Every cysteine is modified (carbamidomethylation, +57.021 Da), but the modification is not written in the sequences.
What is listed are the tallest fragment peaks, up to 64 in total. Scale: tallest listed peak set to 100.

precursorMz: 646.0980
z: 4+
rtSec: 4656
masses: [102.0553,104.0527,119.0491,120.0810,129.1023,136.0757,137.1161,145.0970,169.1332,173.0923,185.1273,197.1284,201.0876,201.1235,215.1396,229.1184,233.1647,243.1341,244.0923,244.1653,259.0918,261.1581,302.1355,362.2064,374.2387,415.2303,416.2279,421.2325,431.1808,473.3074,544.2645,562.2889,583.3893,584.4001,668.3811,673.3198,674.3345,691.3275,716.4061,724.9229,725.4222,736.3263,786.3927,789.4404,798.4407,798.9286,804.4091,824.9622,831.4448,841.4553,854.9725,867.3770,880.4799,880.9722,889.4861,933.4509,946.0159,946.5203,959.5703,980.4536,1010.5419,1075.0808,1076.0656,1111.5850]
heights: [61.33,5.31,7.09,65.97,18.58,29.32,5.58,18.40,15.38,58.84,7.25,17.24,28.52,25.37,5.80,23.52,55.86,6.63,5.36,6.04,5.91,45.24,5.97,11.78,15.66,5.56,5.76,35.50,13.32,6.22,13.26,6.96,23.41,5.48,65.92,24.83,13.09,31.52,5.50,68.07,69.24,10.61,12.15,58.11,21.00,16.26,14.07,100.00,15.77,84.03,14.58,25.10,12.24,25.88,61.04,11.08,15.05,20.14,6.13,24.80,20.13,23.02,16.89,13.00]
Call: IFTAEELEAEIGRYPFKVLNKN (prob. 0.98)
Mods: none
Formula: C119H185N29O35
Precursor mass error: +1.6 ppm
Bond coverage: 11 of 21
Taxon: Homo sapiens
Precursor neutral mass: 2580.363 Da
Annotation:
959.5703  y8
668.3811  y11²⁺
724.9229  y12²⁺
789.4404  y13²⁺
824.9622  y14²⁺
889.4861  y15²⁺
946.0159  y16²⁺
1010.5419  y17²⁺
1075.0808  y18²⁺
261.1581  b2
362.2064  b3
562.2889  b5
691.3275  b6
804.4091  b7
933.4509  b8
716.4061  y12-NH3²⁺
880.4799  y15-H2O²⁺
880.9722  y15-NH3²⁺
415.2303  b4-H2O
673.3198  b6-H2O
786.3927  b7-H2O
233.1647  a2
145.0970  internal-TA-CO
173.0923  internal-TA
201.0876  internal-AE
215.1396  internal-EL-CO
243.1341  internal-EL
259.0918  internal-EE
302.1355  internal-TAE
102.0553  immonium E
120.0810  immonium F
136.0757  immonium Y
725.4222  y12²⁺+i
946.5203  y16²⁺+i

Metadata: Material from Homo sapiens was analysed. The sample: strain: Jurkat; extract: K-GG peptide immunoprecipitation; method: SILAC triple labelling (light/medium/heavy), basic reversed-phase fractionation; fraction: basic reversed-phase fraction 2. The experiment used HCD for fragmentation.